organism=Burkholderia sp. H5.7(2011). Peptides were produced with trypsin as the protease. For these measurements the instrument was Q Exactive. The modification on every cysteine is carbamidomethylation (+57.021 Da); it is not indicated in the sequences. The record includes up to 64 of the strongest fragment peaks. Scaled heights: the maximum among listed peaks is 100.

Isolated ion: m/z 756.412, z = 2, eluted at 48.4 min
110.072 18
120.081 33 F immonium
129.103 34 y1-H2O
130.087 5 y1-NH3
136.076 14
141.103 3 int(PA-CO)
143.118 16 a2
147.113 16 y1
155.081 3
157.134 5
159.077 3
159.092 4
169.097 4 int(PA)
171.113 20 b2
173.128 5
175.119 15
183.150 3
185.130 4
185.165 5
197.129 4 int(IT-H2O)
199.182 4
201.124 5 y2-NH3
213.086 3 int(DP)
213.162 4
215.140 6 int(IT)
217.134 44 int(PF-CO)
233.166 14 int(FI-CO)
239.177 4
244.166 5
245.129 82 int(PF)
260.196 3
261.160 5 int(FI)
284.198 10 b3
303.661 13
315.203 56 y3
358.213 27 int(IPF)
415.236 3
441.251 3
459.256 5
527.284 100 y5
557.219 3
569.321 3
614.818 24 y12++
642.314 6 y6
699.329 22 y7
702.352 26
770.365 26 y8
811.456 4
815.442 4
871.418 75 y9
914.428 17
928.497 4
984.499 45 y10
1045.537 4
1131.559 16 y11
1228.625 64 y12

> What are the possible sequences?
GLIPFITAGDPDPAK, probability 99%

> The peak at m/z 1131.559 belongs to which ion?
m/z: 1131.559 | Ion: y11 | Description: the last 11 residues (FITAGDPDPAK), charge 1+

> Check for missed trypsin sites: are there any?
Missed cleavages: none.

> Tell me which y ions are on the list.
y1, y3, y5, y6, y7, y8, y9, y10, y11 and y12.